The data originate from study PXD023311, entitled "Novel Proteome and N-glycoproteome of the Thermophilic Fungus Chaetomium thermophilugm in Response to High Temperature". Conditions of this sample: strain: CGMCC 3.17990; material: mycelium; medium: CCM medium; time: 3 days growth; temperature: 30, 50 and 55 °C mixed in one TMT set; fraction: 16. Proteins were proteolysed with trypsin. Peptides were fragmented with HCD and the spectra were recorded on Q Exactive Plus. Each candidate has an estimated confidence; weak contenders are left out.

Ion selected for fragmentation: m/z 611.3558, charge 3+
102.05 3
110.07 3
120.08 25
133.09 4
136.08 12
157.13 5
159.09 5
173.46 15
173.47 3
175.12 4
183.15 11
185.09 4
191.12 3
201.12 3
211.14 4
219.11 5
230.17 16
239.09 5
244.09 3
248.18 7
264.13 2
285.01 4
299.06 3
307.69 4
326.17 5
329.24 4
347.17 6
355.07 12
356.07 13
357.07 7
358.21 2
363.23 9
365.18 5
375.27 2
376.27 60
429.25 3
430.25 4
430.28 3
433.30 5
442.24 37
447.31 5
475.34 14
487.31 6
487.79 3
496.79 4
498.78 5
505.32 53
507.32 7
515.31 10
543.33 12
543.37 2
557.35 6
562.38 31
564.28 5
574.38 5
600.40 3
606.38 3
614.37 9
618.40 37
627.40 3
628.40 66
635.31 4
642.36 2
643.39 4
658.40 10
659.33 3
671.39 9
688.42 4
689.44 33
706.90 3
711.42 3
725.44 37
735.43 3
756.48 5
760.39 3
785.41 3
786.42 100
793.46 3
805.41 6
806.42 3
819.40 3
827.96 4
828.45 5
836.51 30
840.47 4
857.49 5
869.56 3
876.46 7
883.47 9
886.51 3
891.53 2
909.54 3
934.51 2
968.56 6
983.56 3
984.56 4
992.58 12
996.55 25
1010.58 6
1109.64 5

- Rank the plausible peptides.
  {"[TMT6plex]-EALAGDPIFAIEK[TMT6plex]": 0.99}

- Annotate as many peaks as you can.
  376.27 -> y1 | 505.32 -> y2 | 618.40 -> y3 | 689.44 -> y4 | 836.51 -> y5 | 430.25 -> b2 | 543.33 -> b3 | 614.37 -> b4 | 671.39 -> b5 | 786.42 -> b6 | 883.47 -> b7 | 996.55 -> b8 | 487.31 -> y2-H2O | 515.31 -> y7-NH3^2+ | 643.39 -> a5 | 968.56 -> a8 | 183.15 -> internal-PI-CO | 191.12 -> internal-FA-CO | 211.14 -> internal-PI | 219.11 -> internal-FA | 244.09 -> internal-AGD | 326.17 -> internal-DPI | 358.21 -> internal-PIF | 429.25 -> internal-PIFA | 102.05 -> Imm-E | 120.08 -> Imm-F | 230.17 -> cleaved tag
Likely also present: [TMT6plex]-VWLPPSTVYSVK[TMT6plex]/3 at m/z 612.03, with 475.34 -> y2 | 562.38 -> y3 | 628.40 -> b3 | 725.44 -> y4 | 909.54 -> b6 | 1010.58 -> b7 | 1109.64 -> y8